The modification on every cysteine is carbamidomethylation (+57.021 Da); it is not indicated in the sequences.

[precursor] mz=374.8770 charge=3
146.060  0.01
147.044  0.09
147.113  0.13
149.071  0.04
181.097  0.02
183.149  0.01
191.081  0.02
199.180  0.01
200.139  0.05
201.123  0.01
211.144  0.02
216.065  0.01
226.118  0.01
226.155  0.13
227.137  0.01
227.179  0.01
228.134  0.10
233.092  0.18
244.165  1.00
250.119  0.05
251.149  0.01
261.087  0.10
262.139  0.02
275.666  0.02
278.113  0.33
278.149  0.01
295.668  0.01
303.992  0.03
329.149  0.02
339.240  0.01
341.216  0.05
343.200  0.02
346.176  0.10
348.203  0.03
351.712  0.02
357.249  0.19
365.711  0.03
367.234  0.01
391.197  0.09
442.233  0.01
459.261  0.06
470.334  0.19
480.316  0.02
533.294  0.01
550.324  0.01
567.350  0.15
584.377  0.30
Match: PLHLEASLDK, 65%; other, 35%
Observed mass: 1121.609 Da
Peak labels: 147.113 y1, 183.149 a2, 211.144 b2, 262.139 y2, 295.668 b5^2, 348.203 b3, 533.294 y5

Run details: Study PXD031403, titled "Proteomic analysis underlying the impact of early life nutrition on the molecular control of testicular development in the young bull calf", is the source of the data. Organism(s): Bos taurus. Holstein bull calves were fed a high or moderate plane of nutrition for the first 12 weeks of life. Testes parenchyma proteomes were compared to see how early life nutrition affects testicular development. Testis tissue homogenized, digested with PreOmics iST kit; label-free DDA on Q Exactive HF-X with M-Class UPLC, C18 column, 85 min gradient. Cleaved with trypsin. MS2 fragmentation method: HCD.